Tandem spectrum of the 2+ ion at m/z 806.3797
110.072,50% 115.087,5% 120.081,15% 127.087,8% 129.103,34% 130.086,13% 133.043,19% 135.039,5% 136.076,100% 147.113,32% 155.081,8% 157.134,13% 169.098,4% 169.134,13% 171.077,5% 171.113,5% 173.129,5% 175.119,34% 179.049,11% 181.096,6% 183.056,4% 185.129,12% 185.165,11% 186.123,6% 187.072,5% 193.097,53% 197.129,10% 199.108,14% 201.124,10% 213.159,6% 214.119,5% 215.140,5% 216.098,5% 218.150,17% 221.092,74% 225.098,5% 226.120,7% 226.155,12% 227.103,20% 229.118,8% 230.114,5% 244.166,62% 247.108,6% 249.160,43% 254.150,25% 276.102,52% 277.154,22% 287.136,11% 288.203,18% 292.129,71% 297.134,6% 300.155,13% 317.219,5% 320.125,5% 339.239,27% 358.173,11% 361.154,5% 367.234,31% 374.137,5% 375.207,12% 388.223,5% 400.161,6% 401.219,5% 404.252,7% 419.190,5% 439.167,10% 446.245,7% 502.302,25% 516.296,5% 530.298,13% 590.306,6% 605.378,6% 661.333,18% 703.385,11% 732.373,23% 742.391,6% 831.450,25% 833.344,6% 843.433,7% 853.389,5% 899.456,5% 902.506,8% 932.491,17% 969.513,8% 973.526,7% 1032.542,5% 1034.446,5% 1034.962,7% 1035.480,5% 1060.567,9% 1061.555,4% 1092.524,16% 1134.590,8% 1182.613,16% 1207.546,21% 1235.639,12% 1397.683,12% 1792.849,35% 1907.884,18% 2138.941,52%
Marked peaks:
imm Y 136.08
b2 221.09
b3 292.13
y2 244.17
a2 193.10
y1-H2O 129.10
y1 147.11
y7 732.37
y11 1207.55
imm C(cam) 133.04
y6 661.33
y9 932.49
y10 1092.52
y1-NH3 130.09
ALN(deam) internal 300.16
y3 375.21
y2-H2O 226.16
ASQA internal 358.17
ASQ internal 287.14
y4 446.25
C(cam)TV internal 361.15
Proposed peptide: GYALN(deam)C(cam)TVASQAMPK, probability 99%
Molecular formula: C68H110N18O23S2
Theoretical neutral mass: 1610.7433 Da
Share of listed intensity explained: 40%
Bond coverage: 11 of 14

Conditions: The study covers Spodoptera frugiperda and Trichoplusia ni. Conditions of this sample: strain: Sf21; material: cells; extract: tryptic peptides, high pH reversed-phase prefractionated; method: MaxQuant Andromeda peak list, HCD FTMS. For digestion, trypsin was used. Where isotope peaks gave a fragment's charge, it was converted to its singly charged m/z.